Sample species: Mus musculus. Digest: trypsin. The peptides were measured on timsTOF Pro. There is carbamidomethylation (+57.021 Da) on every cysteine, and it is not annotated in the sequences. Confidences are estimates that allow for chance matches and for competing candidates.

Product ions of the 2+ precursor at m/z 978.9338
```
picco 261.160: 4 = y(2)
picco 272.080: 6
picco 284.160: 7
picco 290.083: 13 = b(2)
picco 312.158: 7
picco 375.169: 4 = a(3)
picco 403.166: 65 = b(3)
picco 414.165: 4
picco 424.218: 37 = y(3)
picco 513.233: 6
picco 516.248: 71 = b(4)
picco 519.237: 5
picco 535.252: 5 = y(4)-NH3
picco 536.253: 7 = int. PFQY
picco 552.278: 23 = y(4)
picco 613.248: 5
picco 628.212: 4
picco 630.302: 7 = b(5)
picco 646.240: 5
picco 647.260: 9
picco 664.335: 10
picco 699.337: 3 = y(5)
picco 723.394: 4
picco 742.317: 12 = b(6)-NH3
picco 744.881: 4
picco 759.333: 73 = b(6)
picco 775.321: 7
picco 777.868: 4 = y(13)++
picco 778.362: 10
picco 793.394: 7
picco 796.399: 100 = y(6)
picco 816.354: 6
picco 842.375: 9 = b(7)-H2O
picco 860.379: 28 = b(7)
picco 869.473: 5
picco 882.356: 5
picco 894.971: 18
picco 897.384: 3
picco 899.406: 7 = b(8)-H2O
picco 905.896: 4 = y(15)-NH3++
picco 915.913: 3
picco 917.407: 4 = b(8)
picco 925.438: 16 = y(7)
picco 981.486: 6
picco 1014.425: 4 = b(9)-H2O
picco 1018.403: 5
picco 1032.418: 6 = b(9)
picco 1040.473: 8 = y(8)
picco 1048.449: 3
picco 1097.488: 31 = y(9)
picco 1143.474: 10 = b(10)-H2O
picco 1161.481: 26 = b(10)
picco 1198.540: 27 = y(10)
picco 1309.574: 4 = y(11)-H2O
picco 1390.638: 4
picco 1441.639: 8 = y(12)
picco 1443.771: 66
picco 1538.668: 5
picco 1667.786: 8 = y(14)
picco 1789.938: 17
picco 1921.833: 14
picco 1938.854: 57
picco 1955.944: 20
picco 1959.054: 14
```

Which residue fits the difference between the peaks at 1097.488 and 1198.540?
The spacing comes out at 101.052. That corresponds to threonine (T), residue mass 101.048.

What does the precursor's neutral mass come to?
Applying (m/z − 1.00728) × 2 yields 1955.853 Da.

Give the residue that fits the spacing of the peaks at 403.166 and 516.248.
The match is leucine or isoleucine (L/I): gap 113.082, residue mass 113.084.

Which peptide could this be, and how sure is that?
[+27.9949]-TCLLNETGDEPFQYKN - 85%

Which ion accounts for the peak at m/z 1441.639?
That peak, m/z 1441.639, is y(12): the last 12 residues (NETGDEPFQYKN), charge 1+.

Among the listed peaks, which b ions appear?
b2, b3, b4, b5, b6, b7, b8, b9 and b10.

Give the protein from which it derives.
Glutamine synthetase (Glul, P15105), residues 358 to 373 (shared; other genes: 1).

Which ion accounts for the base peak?
At m/z 796.399 the ion is y(6), which denotes the last 6 residues (PFQYKN), charge 1+.